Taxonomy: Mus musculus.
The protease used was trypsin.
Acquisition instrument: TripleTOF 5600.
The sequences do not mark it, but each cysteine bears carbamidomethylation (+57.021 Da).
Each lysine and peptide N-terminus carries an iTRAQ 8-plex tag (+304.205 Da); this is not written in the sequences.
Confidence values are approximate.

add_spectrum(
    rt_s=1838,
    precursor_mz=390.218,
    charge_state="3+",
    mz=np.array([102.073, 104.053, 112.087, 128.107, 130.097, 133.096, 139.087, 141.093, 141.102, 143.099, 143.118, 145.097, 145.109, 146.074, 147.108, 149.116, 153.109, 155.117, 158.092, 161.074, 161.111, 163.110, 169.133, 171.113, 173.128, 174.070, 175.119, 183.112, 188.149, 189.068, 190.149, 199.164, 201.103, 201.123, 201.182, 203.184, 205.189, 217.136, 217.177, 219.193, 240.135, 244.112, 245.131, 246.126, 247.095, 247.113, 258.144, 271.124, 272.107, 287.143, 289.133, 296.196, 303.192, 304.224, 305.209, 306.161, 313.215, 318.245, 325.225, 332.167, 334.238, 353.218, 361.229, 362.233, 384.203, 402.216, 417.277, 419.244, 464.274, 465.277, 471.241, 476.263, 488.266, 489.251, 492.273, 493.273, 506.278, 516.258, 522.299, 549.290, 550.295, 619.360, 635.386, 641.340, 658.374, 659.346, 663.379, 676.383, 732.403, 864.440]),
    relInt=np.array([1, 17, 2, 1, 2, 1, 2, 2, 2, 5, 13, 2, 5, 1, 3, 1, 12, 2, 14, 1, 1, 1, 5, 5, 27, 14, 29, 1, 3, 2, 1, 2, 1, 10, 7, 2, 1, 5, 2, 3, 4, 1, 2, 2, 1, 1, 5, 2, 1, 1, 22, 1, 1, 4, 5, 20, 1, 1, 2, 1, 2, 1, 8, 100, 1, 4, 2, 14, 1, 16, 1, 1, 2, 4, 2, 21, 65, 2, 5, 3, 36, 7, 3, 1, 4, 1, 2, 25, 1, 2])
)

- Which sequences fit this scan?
  GMGLSLMR
ID confidence: 99%

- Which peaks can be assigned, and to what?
  - immonium M, 104.053
- immonium R-17, 112.087
- int(GL-28), 143.118
- y1-17, 158.092
- int(MG-28), 161.074
- int(GL), 171.113
- int(LS-28), 173.128
- y1, 175.119
- int(LS-18), 183.112
- int(MG), 189.068
- int(LS), 201.123
- int(GLS-18), 240.135
- y4-17(2+), 245.131
- int(GLS), 258.144
- y2-17, 289.133
- y2, 306.161
- a1, 334.238
- b1, 362.233
- y3-17, 402.216
- y3, 419.244
- a2, 465.277
- y4-18, 488.266
- y4-17, 489.251
- b2, 493.273
- y4, 506.278
- a3, 522.299
- b3, 550.295
- y5, 619.360
- a4, 635.386
- y6-18, 658.374
- y6-17, 659.346
- b4, 663.379
- y6, 676.383
- b5-18, 732.403

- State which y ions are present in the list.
  y1, y2, y3, y4, y5 and y6.